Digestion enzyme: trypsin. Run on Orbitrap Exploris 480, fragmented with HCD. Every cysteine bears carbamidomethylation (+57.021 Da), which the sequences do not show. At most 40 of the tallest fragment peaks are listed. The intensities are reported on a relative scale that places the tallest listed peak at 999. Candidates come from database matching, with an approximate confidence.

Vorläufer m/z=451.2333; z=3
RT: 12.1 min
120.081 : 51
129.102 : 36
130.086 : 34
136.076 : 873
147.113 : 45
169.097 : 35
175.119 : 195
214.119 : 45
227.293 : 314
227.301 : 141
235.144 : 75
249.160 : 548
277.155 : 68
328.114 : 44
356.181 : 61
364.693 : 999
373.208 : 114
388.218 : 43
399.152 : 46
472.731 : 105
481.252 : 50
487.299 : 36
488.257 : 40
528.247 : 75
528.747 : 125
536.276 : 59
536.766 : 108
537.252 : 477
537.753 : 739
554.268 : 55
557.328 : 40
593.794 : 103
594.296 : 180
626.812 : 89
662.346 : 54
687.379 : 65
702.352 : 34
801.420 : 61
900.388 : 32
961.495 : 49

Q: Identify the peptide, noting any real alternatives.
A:
1. VYQGEITEREK, 99%

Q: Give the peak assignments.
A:
y1-H2O: 129.102
y1-NH3: 130.086
imm Y: 136.076
y1: 147.113
a2: 235.144
y6++: 388.218
y8++: 481.252
y9-H2O++: 536.276
y9-NH3++: 536.766
y10++: 626.812
y5: 662.346
y8: 961.495

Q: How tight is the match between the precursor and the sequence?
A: Calculation gives m/z 451.2333, hence an error of +0.1 ppm.

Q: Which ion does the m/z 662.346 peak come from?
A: That's y5 at m/z 662.346, in other words the last 5 residues (TEREK), charge 1+.

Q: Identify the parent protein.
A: Inter-alpha-trypsin inhibitor heavy chain H5 (ITIH5, Q86UX2), residues 106 to 116.